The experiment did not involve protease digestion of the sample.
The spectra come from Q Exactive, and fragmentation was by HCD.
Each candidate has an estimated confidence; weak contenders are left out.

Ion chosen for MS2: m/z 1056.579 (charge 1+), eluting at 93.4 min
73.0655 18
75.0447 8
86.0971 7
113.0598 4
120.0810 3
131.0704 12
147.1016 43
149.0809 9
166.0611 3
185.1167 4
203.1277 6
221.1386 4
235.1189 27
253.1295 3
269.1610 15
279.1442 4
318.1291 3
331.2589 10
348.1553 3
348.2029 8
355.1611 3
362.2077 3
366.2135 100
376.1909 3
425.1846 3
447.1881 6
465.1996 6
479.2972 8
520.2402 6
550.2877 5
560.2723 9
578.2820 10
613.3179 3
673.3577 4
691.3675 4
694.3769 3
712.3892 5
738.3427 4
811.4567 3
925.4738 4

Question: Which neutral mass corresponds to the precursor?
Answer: First m/z − 1.00728, then × 1: 1055.572 Da.

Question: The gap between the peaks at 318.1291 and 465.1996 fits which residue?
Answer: Here the gap is 147.0705, a match for phenylalanine (F) with its residue mass of 147.0684.

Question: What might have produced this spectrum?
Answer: {"SETFLLPHL": "90%"}

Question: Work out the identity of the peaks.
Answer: {"y2": 269.1610, "y3": 366.2135, "y4": 479.2972, "b3": 318.1291, "b4": 465.1996, "b5": 578.2820, "b6": 691.3675, "b8": 925.4738, "y3-H2O": 348.2029, "b4-H2O": 447.1881, "b5-H2O": 560.2723, "b6-H2O": 673.3577, "a5": 550.2877, "int PH": 235.1189, "int TFL": 362.2077, "imm(L/I)": 86.0971, "imm(F)": 120.0810}